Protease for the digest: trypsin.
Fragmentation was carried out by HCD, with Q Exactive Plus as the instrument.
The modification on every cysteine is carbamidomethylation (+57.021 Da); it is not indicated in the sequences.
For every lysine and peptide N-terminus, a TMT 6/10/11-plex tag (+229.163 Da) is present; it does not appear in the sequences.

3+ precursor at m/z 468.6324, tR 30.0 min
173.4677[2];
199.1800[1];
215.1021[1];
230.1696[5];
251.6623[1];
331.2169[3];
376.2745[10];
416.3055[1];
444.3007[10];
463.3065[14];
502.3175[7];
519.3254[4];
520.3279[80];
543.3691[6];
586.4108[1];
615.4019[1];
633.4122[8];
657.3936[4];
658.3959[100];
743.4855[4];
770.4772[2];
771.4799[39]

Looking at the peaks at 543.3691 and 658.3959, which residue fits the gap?
They sit 115.0268 apart, and that matches aspartate (D) (residue mass 115.0269).

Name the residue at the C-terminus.
K (lysine).

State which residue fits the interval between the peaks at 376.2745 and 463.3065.
gap=87.0320; residue=serine (S); residue mass=87.0320

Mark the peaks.
internal-VD: 215.10
tag ion: 230.17
y3-H2O^2+: 251.66
b1: 331.22
y1: 376.27
a2: 416.31
b2: 444.30
y2: 463.31
y3-H2O: 502.32
y3: 520.33
b3: 543.37
y4-H2O: 615.40
y4: 633.41
b4: 658.40
a5: 743.49
b5: 771.48

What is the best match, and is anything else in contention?
TLVDLIGSK - 0.99

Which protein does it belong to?
Proteasome subunit alpha type (CTHT_0028210, G0S7I0, Chaetomium thermophilum), residues 96 to 104.

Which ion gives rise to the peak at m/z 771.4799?
The signal at m/z 771.4799 corresponds to b5, namely the first 5 residues (TLVDL), charge 1+.

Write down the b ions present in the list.
b1, b2, b3, b4 and b5.